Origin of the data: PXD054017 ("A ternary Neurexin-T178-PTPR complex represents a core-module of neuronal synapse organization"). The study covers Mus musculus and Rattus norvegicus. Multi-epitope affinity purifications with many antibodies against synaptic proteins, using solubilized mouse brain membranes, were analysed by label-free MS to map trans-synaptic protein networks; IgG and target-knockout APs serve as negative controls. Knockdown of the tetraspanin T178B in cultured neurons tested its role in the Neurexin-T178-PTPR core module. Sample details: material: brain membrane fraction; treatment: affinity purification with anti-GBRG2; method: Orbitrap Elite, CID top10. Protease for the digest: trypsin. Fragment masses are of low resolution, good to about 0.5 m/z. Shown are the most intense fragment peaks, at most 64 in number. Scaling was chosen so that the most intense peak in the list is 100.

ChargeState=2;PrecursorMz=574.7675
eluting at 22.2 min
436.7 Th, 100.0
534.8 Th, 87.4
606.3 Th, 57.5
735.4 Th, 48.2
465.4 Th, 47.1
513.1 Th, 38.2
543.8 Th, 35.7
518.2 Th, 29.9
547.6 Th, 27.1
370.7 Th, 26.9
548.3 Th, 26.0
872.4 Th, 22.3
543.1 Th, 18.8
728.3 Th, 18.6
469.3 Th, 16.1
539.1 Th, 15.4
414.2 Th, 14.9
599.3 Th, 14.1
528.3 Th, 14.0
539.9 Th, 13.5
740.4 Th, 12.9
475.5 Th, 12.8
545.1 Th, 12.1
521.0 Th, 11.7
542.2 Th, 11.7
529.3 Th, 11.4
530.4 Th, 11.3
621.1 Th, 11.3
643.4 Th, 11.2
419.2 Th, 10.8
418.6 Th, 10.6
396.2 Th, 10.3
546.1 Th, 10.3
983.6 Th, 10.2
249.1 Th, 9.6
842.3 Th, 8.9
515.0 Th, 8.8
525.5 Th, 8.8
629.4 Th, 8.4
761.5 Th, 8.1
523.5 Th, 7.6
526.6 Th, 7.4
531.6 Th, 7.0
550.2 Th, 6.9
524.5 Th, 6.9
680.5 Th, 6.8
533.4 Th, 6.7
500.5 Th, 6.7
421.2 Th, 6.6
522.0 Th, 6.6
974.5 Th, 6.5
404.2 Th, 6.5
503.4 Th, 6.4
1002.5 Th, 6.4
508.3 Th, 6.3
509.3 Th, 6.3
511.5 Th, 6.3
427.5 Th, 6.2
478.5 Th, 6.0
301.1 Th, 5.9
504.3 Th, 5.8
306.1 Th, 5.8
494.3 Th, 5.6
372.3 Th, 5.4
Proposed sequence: LYHEHYMR (0.99)
Modifications: none; Molecular formula: C52H73N15O13S; Calculated mass: 1147.5233 Da; Error: -2.5 ppm; Matched intensity: 33%; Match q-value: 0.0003; From protein: LHFPL tetraspan subfamily member 4 protein (Lhfpl4, Q5U4E0); Species: Mus musculus; Measured neutral mass: 1147.520 Da; Residues whose order the peaks leave open: none
Explained peaks: 249.1 a2; 306.1 y2; 396.2 b3-H2O; 414.2 b3; 436.7 y6^2; 469.3 y3; 518.2 y7^2; 543.1 b4; 606.3 y4; 735.4 y5; 872.4 y6; 974.5 b7